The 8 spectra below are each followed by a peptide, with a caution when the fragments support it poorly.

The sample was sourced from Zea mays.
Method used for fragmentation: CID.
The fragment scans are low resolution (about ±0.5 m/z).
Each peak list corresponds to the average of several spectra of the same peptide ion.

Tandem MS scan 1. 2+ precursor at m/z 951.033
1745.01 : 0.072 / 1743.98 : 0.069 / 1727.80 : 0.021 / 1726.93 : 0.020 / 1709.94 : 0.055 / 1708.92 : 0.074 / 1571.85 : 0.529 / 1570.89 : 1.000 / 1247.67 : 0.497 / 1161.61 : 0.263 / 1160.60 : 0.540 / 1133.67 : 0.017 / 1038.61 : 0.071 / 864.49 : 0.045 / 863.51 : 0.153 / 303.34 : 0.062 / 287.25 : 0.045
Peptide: (tmt)-TPILSPAELEEIGFR (0.90)
Fragment matches: 863.51 = y(7); 1160.60 = y(10) +PAE; 1247.67 = y(11) +S; 1570.89 = y(14) +PIL; 1038.61 = b(8); 1726.93 = b(14); 1133.67 = b(9)-H2O; 1708.92 = b(14)-H2O; 303.34 = a(1); 864.49 = y(7) isotope; 1161.61 = y(10) isotope; 1571.85 = y(14) isotope; 1727.80 = b(14) isotope

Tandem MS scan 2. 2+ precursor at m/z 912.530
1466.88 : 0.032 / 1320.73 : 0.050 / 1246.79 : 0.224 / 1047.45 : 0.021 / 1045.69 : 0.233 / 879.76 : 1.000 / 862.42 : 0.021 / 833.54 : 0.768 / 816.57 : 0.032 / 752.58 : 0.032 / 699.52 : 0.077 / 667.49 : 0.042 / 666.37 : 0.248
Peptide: (tmt)-SFDSLLVSLQEK(tmt) (0.90)
Fragment matches: 833.54 = y(5); 1045.69 = y(7) +LV; 666.37 = b(4); 816.57 = y(5)-NH3; 667.49 = b(4) isotope

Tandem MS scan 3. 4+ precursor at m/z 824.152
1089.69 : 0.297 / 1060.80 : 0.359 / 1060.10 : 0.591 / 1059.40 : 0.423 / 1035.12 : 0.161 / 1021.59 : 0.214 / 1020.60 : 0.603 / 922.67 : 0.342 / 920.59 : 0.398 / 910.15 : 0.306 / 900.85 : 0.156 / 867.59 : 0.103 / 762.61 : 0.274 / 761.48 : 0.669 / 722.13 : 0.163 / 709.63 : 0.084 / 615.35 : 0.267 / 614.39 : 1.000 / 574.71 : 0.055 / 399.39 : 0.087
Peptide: (tmt)-ASSEWILDC(cam)IAHGGDIYGVTTGFGGTSHR (0.90)
Fragment matches: 399.39 = y(3) +SHR; 614.39 = y(6) +GGT; 761.48 = y(7) +F; 1020.60 = y(10) +TTG; 910.15 = y(18)++; 722.13 = y(21)+++ +C(cam)IA; 1059.40 = b(17)++; 615.35 = y(6) isotope; 762.61 = y(7) isotope; 1021.59 = y(10) isotope

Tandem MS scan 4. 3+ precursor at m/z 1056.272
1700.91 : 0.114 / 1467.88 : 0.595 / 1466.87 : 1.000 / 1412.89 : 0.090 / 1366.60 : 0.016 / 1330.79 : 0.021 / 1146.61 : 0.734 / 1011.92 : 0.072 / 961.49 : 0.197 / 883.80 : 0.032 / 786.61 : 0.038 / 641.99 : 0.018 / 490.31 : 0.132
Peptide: (tmt)-LFPNLFGQPSASLVPSAEPAATRPLK(tmt) (0.90)
Fragment matches: 1466.87 = y(12); 883.80 = y(15)++ +SLV; 1412.89 = y(25)++; 490.31 = b(2) +(tmt)-LF; 961.49 = b(6); 1146.61 = b(8) +GQ; 1700.91 = b(14); 786.61 = a(5); 1467.88 = y(12) isotope

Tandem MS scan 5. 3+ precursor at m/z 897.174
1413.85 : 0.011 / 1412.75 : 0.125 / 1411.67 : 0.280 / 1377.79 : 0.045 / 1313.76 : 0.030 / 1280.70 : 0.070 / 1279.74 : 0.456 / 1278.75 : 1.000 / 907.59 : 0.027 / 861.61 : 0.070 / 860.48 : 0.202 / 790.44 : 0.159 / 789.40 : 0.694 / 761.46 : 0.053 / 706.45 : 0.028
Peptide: (tmt)-LGC(cam)TGAVPVEVVPFGAPHTLGLIR (0.60) or anything else (0.40)
Fragment matches: 1278.75 = y(12); 1377.79 = y(13) +V; 789.40 = b(6); 1411.67 = b(12); 706.45 = b(12)++; 761.46 = a(6); 860.48 = a(7); 790.44 = b(6) isotope; 1279.74 = y(12) isotope; 1412.75 = b(12) isotope

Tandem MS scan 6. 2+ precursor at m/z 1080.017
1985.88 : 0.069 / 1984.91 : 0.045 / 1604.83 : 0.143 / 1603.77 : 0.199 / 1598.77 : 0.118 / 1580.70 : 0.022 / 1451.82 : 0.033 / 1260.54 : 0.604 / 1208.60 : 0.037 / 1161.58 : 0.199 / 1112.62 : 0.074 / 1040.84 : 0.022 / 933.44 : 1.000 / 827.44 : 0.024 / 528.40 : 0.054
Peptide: (tmt)-YYGGNDVIDEIENLC(cam)R (0.90)
Fragment matches: 933.44 = y(7); 1161.58 = y(9) +ID; 1260.54 = y(10) +V; 1603.77 = y(14); 1984.91 = b(15); 1208.60 = b(9)-H2O; 1451.82 = b(11)-NH3; 1580.70 = b(12)-NH3; 528.40 = a(2); 1604.83 = y(14) isotope

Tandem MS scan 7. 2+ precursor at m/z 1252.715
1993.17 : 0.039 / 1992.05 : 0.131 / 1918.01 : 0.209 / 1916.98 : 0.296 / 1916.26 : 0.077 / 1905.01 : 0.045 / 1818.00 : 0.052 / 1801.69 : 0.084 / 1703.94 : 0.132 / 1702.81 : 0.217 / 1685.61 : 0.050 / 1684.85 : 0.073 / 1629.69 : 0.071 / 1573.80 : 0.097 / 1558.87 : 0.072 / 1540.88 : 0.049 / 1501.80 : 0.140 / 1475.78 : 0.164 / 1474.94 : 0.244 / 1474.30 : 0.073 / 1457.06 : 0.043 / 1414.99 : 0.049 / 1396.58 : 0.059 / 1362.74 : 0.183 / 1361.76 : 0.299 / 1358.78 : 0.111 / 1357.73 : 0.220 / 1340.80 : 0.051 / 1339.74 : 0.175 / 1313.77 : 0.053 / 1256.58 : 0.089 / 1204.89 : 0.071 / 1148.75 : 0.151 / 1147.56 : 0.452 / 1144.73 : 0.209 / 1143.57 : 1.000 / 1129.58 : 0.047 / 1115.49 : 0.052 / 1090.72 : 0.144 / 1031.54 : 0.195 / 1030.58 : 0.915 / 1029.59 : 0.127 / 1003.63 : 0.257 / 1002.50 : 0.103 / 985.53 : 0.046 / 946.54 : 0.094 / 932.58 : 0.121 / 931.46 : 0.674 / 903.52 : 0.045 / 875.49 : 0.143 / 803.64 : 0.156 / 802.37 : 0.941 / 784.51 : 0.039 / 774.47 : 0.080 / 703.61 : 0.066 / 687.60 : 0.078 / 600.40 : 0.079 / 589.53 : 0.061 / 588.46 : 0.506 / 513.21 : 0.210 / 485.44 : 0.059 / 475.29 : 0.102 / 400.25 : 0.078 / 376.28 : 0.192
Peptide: (tmt)-GLLSSDEVLLTGSGATADLVK(tmt) (0.99)
Fragment matches: 376.28 = y(1) +K(tmt); 475.29 = y(2) +V; 588.46 = y(3) +L; 703.61 = y(4) +D; 875.49 = y(6) +TA; 946.54 = y(7) +A; 1003.63 = y(8) +G; 1090.72 = y(9) +S; 1147.56 = y(10) +G; 1361.76 = y(12) +LT; 1474.94 = y(13) +L; 1573.80 = y(14) +V; 1702.81 = y(15) +E; 1818.00 = y(16) +D; 1905.01 = y(17) +S; 1992.05 = y(18) +S; 400.25 = b(2) +(tmt)-GL; 513.21 = b(3) +L; 600.40 = b(4) +S; 802.37 = b(6) +SD; 931.46 = b(7) +E; 1030.58 = b(8) +V; 1143.57 = b(9) +L; 1256.58 = b(10) +L; 1357.73 = b(11) +T; 1501.80 = b(13) +GS; 1558.87 = b(14) +G; 1916.98 = b(18); 985.53 = y(8)-H2O; 1129.58 = y(10)-H2O; 1684.85 = y(15)-H2O; 784.51 = b(6)-H2O; 1339.74 = b(11)-H2O; 1540.88 = b(14)-H2O; 485.44 = a(3); 903.52 = a(7); 1002.50 = a(8); 1115.49 = a(9); 589.53 = y(3) isotope; 932.58 = b(7) isotope; 1031.54 = b(8) isotope; 1144.73 = b(9) isotope; 1148.75 = y(10) isotope; 1340.80 = b(11)-H2O isotope; 1358.78 = b(11) isotope; 1362.74 = y(12) isotope; 1475.78 = y(13) isotope; 1703.94 = y(15) isotope; 1918.01 = b(18) isotope; 1993.17 = y(18) isotope

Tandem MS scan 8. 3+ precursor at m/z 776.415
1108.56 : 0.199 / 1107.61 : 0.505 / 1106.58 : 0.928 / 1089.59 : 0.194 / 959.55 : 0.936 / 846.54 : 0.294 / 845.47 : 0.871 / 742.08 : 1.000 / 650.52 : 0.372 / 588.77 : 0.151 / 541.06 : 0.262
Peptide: (tmt)-GLLHSDQQLFNGGATDGLVR (0.90)
Fragment matches: 845.47 = y(9); 959.55 = y(10) +N; 1106.58 = y(11) +F; 650.52 = b(4); 742.08 = b(11)++; 1089.59 = y(11)-NH3; 846.54 = y(9) isotope; 1107.61 = y(11) isotope